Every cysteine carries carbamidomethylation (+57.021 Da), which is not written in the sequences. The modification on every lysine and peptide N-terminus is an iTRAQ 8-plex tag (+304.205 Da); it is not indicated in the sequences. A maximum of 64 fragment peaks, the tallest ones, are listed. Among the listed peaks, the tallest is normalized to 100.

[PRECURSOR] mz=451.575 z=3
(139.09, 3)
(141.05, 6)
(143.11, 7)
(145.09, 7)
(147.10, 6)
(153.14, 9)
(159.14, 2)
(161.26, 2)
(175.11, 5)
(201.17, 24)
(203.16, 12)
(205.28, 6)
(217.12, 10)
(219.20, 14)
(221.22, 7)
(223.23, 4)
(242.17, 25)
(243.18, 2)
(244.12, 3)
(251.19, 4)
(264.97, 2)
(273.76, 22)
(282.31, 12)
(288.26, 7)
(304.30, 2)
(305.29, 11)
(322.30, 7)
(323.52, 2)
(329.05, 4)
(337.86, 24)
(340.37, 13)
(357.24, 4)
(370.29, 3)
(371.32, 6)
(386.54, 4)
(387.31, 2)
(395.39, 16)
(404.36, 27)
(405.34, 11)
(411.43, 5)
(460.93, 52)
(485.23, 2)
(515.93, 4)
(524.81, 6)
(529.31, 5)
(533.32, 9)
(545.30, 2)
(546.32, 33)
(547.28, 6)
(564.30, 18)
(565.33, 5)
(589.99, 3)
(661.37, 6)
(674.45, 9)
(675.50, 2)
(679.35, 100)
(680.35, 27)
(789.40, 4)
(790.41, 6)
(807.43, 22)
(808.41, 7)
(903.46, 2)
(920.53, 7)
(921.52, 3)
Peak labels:
y1 175.11
y2 288.26
y4 564.30
y5 679.35
y5(2+) 340.37
y6 807.43
y6(2+) 404.36
y7 920.53
y7(2+) 460.93
b2 546.32
b3 674.45
b3(2+) 337.86
b6(2+) 533.32
b7(2+) 589.99
y5-H2O 661.37
y6-NH3 790.41
y7-NH3 903.46
y4-H2O(2+) or b2(2+) 273.76
b4(2+) or y6-H2O(2+) 395.39
y4 13C 565.33
b3 13C 675.50
y5 13C 680.35
y6 13C 808.41
y7 13C 921.52
Leading candidate: QLQDEM[Oxidation]LR, 0.99
Modified residues: oxidation on M6; Molecular formula: C49[13C]7H97N16[15N]O19S; Calculated mass: 1351.7073 Da; Intensity explained: 62%; Bonds covered: 6 of 7; Order taken from the database: E5-M6

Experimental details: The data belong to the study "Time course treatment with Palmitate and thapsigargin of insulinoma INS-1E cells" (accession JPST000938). Sample organism: Rattus rattus. The protein sample was treated with trypsin for digestion. MS instrument: LTQ Orbitrap Velos | fragmentation: CID. Fragment tolerance: 0.5 m/z.